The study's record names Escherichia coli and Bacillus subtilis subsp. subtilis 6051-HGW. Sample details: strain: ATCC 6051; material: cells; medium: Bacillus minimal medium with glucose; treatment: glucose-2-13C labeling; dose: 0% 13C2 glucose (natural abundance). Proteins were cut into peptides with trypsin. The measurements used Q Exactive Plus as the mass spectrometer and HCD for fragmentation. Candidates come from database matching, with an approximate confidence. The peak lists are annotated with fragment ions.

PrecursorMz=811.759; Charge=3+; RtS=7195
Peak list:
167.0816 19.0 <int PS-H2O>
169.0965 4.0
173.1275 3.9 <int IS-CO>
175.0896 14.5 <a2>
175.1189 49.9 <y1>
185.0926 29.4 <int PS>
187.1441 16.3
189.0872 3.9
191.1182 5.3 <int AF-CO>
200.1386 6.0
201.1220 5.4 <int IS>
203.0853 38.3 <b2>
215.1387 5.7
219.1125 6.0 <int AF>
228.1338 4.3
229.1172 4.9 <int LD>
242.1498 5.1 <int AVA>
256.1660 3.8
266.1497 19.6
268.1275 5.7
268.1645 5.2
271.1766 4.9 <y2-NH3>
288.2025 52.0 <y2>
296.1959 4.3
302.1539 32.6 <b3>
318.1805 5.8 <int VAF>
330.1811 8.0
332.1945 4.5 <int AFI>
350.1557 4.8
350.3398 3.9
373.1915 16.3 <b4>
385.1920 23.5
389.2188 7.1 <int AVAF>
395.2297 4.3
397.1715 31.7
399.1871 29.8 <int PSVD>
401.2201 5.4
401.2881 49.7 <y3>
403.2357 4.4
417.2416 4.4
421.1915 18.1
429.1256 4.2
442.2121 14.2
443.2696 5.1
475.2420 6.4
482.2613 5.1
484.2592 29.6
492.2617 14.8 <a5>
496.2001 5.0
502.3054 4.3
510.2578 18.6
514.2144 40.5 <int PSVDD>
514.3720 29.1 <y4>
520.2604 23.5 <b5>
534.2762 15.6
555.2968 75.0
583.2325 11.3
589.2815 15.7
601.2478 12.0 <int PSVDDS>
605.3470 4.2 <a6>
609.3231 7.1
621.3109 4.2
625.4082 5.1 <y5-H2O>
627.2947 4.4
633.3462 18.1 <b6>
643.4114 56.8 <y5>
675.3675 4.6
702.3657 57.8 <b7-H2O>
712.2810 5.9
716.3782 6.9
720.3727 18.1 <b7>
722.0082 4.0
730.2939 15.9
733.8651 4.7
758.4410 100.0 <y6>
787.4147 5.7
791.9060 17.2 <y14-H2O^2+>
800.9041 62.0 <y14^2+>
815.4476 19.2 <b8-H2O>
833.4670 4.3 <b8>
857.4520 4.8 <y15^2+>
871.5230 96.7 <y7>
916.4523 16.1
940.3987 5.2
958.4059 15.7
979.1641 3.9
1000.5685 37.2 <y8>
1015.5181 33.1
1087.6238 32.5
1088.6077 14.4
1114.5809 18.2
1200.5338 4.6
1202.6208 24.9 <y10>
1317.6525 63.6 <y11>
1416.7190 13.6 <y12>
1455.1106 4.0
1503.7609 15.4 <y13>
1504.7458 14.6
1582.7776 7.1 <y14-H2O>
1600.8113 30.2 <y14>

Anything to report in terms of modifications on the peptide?
No, there is none to report.

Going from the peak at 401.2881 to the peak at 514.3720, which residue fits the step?
The step is 113.0839; leucine or isoleucine (L/I) has residue mass 113.0841 and matches it.

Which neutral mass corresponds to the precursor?
2432.255 Da; that is (m/z − 1.00728) times 3.

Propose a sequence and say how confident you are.
MAVAFISIPSVDDSELDELIIR
Match confidence: very high